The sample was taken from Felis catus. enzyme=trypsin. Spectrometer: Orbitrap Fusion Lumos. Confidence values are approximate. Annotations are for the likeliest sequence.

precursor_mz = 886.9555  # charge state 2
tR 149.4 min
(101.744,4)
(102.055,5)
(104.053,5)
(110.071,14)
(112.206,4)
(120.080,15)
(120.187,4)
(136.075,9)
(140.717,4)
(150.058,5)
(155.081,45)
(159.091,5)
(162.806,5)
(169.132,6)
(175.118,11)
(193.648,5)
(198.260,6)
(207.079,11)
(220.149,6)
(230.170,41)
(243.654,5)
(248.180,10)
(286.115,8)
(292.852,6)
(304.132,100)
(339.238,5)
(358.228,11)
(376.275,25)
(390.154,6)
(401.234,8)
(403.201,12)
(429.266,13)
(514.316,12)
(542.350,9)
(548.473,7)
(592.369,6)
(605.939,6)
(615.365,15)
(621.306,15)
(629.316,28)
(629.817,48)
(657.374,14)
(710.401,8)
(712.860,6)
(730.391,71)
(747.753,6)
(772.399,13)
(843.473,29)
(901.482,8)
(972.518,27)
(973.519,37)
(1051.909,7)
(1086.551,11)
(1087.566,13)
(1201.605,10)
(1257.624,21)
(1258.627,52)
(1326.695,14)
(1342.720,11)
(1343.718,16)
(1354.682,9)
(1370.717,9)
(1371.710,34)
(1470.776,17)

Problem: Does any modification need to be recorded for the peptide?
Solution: Yes. On the peptide: a TMT 6/10/11-plex tag on the N-terminus.

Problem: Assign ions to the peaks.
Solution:
102.055  Imm-E
104.053  Imm-M
150.058  y_1
207.079  y_2
230.170  intact tag
286.115  int NNG
304.132  y_3
401.234  b_2
403.201  y_4
514.316  b_3
615.365  b_4
730.391  b_5
843.473  b_6
972.518  b_7
1086.551  b_8
1257.624  b_10
1342.720  a_11
1343.718  a_11 isotope
1370.717  b_11

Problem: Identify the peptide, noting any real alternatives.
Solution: [+229.1629]-GNLTDLENNGIVPGM, probability 0.99

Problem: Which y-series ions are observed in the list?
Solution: y1, y2, y3 and y4.